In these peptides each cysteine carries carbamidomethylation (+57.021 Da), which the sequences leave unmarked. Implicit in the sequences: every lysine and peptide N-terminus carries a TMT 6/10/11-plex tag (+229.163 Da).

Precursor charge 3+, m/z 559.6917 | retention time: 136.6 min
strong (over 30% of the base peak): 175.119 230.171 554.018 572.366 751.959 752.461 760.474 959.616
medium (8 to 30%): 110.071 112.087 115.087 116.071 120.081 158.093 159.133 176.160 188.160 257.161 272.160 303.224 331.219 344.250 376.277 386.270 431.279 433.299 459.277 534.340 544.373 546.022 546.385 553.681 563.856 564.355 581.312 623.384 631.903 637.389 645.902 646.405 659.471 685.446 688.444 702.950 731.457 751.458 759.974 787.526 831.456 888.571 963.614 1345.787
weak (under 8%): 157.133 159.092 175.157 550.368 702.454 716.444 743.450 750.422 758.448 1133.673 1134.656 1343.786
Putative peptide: RALKSEFLVR 0.99
Molecular formula: C71[13C]8H135N19[15N]2O18 | Calculated monoisotopic mass: 1676.0503 Da | Error: +1.8 ppm | Bonds covered: 6 of 9 | Measured neutral mass: 1676.053 Da | Residues the ladder does not order: A2-K4, S5-E6
Labelled peaks:
175.119	y1
534.340	y4
750.422	y6
646.405	y9^2
386.270	b1
572.366	b6^2
645.902	b7^2
702.454	b8^2
158.093	y1-NH3
257.161	y2-NH3
563.856	b6-NH3^2
637.389	b7-NH3^2
743.450	b9-NH3^2
553.681	precursor-H2O^3
554.018	precursor-NH3^3
112.087	imm(R-NH3)
120.081	imm(F)
230.171	tag ion
564.355	b6-NH3^2 13C
702.950	b8^2 13C

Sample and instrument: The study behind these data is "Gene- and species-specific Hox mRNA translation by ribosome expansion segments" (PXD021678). Sample source (organism): Mus musculus. Conditions of this sample: strain: C3H/10T1/2; material: cell lysate; extract: 4xS1m aptamer RNA pulldown, RNase A eluate. The digestion used trypsin. Setup: LTQ Orbitrap Elite, HCD.